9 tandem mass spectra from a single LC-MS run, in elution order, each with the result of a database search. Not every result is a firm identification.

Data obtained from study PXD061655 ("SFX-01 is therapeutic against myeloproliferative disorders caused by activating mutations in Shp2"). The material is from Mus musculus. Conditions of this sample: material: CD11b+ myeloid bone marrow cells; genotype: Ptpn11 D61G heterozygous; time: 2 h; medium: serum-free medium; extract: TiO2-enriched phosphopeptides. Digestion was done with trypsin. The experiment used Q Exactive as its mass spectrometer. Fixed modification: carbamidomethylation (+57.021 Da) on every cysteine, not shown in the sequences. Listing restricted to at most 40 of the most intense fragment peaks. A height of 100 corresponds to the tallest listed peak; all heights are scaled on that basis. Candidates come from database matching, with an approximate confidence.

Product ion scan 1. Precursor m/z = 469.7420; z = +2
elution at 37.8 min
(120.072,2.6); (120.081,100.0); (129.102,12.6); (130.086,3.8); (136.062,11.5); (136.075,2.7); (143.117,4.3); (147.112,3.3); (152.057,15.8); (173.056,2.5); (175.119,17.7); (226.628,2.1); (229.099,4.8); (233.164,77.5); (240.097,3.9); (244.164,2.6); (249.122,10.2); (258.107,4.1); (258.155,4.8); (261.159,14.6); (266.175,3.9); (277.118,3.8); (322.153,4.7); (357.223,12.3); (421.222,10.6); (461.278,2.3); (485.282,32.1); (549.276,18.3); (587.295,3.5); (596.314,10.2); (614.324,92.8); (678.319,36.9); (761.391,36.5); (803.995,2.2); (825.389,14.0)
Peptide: LFEQVM[Oxidation]R
Confidence: 98%
Chemical formula: C41H67N11O12S
From protein: Myeloperoxidase (Mpo, P11247)
Peaks accounted for: 120.081 immonium F; 175.119 y1; 233.164 a2; 240.097 internal-EQ-H2O; 249.122 internal-FE-CO; 258.107 internal-EQ; 258.155 y2-CH4SO; 261.159 b2; 277.118 internal-FE; 322.153 y2; 357.223 y3-CH4SO; 421.222 y3; 485.282 y4-CH4SO; 549.276 y4; 614.324 y5-CH4SO; 678.319 y5; 761.391 y6-CH4SO; 825.389 y6

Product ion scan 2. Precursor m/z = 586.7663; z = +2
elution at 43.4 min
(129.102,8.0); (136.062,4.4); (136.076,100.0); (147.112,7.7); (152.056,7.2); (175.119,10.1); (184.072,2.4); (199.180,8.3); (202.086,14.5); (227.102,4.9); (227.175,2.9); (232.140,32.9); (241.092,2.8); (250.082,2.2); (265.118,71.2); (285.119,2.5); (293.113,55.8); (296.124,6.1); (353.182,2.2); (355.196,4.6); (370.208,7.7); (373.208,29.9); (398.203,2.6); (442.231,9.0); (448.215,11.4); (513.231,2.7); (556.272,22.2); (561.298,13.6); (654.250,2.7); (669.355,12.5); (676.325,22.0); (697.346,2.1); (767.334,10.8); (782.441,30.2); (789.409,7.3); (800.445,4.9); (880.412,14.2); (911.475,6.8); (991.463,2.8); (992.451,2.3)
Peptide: unknown

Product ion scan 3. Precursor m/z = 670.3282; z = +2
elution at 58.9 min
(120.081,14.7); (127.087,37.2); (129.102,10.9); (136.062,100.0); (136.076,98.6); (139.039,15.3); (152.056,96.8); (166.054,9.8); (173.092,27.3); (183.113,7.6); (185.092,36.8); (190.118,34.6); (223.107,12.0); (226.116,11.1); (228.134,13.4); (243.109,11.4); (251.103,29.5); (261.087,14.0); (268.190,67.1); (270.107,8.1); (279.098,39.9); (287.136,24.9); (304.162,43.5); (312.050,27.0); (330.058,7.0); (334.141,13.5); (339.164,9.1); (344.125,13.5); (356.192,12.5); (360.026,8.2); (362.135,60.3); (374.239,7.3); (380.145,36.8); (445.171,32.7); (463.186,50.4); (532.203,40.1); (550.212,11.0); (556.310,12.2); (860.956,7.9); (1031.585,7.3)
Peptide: unassigned

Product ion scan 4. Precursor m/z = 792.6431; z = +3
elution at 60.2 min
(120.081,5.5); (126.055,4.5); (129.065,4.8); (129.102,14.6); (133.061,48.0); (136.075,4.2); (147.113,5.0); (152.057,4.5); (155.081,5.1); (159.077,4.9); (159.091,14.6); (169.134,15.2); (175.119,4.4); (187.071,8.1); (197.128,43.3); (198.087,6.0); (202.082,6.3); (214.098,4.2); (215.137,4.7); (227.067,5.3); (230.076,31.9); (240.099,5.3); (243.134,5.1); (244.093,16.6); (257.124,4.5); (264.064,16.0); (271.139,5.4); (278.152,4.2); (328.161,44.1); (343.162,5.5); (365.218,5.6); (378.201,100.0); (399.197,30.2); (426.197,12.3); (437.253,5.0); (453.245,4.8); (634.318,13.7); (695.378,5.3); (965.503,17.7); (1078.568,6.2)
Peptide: unidentified

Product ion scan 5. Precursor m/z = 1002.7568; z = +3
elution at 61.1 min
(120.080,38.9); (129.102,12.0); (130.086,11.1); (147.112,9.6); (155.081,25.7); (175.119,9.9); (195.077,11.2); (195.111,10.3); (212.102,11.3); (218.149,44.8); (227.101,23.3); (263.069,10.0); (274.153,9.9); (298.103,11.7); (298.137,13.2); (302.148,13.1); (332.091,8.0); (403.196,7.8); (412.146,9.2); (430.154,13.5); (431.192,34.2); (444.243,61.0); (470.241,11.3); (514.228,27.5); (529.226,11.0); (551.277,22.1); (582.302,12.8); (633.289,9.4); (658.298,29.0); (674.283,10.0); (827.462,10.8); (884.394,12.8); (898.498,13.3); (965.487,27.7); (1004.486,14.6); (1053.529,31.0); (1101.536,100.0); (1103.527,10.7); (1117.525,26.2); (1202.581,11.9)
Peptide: M[Oxidation]DS[Phospho]SNTQGIENPGFETTPPFQGMPEAK
Confidence: 35%
Other possibilities: M[Oxidation]DSS[Phospho]NTQGIENPGFETTPPFQGMPEAK (confidence 25%); M[Oxidation]DSSNTQGIENPGFET[Phospho]TPPFQGMPEAK (confidence 15%); M[Oxidation]DSSNT[Phospho]QGIENPGFETTPPFQGMPEAK (confidence 10%)
These differ only in where the modification sits.
From protein: V-set immunoregulatory receptor (Vsir, A0A171EBK7)
Peaks accounted for for the first candidate: 120.080 immonium F; 129.102 y1-H2O; 130.086 y1-NH3; 147.112 y1; 155.081 internal-PG; 195.111 internal-PP; 212.102 internal-NP; 218.149 y2; 227.101 internal-PE; 263.069 b2; 298.137 internal-PEA; 302.148 internal-PGF; 332.091 b3-H3PO4; 431.192 internal-PGFE; 444.243 y4; 470.241 internal-PPFQ; 551.277 y10^2; 633.289 internal-PGFETT; 658.298 internal-PPFQGM; 1004.486 y9; 1101.536 y10; 1202.581 y11

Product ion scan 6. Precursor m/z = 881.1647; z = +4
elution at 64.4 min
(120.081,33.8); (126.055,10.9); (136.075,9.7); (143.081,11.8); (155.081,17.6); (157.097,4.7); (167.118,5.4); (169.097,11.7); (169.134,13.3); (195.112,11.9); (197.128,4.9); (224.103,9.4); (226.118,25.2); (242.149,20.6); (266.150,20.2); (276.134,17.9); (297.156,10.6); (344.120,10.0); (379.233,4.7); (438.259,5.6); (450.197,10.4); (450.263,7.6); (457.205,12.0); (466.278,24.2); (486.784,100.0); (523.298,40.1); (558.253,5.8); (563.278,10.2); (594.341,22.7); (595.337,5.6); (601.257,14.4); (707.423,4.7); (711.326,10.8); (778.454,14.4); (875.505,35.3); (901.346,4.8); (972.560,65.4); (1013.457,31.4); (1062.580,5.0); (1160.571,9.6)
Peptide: no reliable match

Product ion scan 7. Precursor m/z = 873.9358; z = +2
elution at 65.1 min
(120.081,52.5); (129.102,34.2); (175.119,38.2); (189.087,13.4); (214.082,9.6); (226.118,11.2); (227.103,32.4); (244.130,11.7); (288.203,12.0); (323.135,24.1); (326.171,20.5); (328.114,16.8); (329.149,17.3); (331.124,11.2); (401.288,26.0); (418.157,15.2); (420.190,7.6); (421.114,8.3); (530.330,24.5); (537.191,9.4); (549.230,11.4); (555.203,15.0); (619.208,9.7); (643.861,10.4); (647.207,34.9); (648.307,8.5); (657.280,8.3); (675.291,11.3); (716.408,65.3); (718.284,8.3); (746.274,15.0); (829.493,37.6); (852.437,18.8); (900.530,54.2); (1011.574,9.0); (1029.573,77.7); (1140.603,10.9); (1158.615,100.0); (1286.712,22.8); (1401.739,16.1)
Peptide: no reliable match

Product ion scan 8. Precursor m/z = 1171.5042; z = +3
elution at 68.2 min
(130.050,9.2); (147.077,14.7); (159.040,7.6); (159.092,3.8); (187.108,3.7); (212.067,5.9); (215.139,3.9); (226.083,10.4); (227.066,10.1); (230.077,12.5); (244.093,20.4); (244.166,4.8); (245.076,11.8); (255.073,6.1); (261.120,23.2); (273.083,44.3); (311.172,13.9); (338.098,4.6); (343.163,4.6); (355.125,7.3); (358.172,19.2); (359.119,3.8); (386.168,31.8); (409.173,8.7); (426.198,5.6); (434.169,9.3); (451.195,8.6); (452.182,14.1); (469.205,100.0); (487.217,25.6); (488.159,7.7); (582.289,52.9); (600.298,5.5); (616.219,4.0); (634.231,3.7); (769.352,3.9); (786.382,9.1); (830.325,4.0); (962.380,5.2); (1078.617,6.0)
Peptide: unknown

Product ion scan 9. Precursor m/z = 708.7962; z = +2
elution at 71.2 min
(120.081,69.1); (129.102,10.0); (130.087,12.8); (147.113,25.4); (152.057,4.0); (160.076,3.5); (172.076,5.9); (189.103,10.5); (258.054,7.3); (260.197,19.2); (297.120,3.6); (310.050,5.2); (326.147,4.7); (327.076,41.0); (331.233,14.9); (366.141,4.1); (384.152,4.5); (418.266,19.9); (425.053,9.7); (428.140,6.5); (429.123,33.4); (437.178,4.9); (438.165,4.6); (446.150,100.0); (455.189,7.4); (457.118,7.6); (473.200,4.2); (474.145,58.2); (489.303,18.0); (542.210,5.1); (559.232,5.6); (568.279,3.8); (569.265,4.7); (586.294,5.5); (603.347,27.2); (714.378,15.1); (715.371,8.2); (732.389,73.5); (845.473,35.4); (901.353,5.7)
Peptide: Y[Phospho]T[Phospho]FEVTQQLK
Confidence: 60%
Peaks accounted for: 120.081 immonium F; 129.102 y1-H2O; 130.087 y1-NH3; 147.113 y1; 260.197 y2; 327.076 b2-H3PO4; 425.053 b2; 474.145 b3-H3PO4; 845.473 y7